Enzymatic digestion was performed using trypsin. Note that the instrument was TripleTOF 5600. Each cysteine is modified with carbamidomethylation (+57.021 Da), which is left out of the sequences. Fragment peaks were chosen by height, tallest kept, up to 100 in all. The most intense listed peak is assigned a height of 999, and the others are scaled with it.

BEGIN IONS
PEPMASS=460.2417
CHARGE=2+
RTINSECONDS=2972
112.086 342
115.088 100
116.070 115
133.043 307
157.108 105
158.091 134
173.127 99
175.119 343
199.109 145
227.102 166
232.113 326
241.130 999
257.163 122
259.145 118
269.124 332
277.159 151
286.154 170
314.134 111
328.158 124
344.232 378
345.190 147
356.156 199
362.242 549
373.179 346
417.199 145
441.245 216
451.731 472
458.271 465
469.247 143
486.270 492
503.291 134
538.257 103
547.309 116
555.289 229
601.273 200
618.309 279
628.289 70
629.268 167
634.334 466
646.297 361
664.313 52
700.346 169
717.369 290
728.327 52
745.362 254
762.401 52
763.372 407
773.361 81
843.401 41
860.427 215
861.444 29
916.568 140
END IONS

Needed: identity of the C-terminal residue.
R, that is, arginine.

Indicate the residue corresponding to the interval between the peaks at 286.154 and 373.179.
It works out to 87.025, which fits serine (S) (residue mass 87.032).

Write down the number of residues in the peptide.
Its length is 7 residues.

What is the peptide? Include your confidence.
RESLCVR
ID confidence: confident

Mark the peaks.
| m/z | ion |
|---|---|
| 175.12 | y1 |
| 547.31 | y4 |
| 634.33 | y5 |
| 763.37 | y6 |
| 286.15 | b2 |
| 373.18 | b3 |
| 486.27 | b4 |
| 646.30 | b5 |
| 745.36 | b6 |
| 157.11 | y1-H2O |
| 158.09 | y1-NH3 |
| 257.16 | y2-NH3 |
| 417.20 | y3-NH3 |
| 269.12 | b2-NH3 |
| 356.16 | b3-NH3 |
| 469.25 | b4-NH3 |
| 628.29 | b5-H2O |
| 629.27 | b5-NH3 |
| 728.33 | b6-NH3 |
| 345.19 | a3 |
| 458.27 | a4 |
| 717.37 | a6 |
| 451.73 | p-NH3++ |
| 112.09 | immonium R-NH3 |
| 133.04 | immonium C(cam) |

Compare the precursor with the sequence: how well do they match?
Since the calculated m/z is 460.2425, the error works out to -1.8 ppm.

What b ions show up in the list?
b2, b3, b4, b5 and b6.

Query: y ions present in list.
y1, y4, y5 and y6.